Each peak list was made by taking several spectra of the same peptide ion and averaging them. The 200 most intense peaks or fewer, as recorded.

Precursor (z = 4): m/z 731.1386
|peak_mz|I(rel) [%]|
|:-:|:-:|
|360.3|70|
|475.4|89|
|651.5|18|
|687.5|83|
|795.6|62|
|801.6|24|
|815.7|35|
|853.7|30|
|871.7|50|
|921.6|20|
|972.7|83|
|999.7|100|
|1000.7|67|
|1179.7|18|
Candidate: TDQAILSHTPDLGQGGSTAVTAILVN(+0.98)GRK
Confidence: 85%
Other candidates: something else (confidence 15%)
Mods: deamidation on N26 | Residues the ladder does not order: T1-D11, G13-V20, A22-I23, L24-V25, G27-K29
Ions assigned:
ion	m/z
y3	360.3
y4	475.4
y6	687.5
y8	871.7
y9	972.7
y17^2	815.7
b11	1179.7
y8-H2O	853.7

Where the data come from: This sample is of Zea mays origin. Fragmentation was done with HCD. The fragment scans are low resolution (about ±0.5 m/z).